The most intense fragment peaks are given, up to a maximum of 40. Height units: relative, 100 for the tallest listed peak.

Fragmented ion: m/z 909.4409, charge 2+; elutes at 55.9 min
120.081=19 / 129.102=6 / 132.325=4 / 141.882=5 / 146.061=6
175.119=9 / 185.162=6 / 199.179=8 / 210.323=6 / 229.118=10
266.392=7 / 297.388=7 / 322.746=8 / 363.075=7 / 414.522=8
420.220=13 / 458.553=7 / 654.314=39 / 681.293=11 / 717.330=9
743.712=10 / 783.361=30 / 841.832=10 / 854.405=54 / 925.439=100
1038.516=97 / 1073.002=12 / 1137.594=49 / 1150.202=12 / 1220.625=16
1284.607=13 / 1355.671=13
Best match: LDFSAM[Oxidation]VLAAESFTSGR
Probability: 0.99
Chemical formula: C79H124N20O27S | Calculated monoisotopic mass: 1816.8666 Da | Precursor mass error: +0.4 ppm | Intensity explained: 77% | Backbone bonds with an ion: 11 of 16 | Protein: Probable E3 ubiquitin-protein ligase TRIML2 (TRIML2, Q8N7C3) | Location: 287-303 | Neutral mass: 1816.867 Da | Order not shown by the fragments: L1-D2, F3-S4, S12-F13, T14-G16
Assigned peaks: {"Imm-F": 120.081, "y1": 175.119, "b2": 229.118, "y4": 420.220, "y6": 654.314, "b6": 681.293, "y7": 783.361, "y8": 854.405, "y9": 925.439, "y10": 1038.516, "y11": 1137.594, "y12-64": 1220.625, "y12": 1284.607, "y13": 1355.671}

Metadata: The origin of the sample is Homo sapiens. The digest was prepared with trypsin. Fragmentation was done with HCD.